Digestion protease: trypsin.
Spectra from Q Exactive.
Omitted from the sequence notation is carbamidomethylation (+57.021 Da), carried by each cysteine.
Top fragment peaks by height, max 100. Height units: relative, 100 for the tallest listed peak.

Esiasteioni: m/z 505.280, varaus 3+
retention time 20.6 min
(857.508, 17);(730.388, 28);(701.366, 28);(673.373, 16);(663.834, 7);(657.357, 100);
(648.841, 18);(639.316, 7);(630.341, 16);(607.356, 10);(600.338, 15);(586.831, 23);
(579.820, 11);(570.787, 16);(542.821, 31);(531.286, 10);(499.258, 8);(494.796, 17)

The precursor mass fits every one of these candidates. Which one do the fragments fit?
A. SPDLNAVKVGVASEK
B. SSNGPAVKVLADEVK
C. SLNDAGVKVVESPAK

It's C: SLNDAGVKVVESPAK. The b and y ions that match come to 0 for A, 0 for B and 7 for C.

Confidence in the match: 0.99
Identified fragments: 531.286 = y5 | 630.341 = y6 +V | 857.508 = y8 +KV | 542.821 = y11 2+ +AGV | 600.338 = y12 2+ +D | 657.357 = y13 2+ +N | 648.841 = b13 2+ | 639.316 = b7-H2O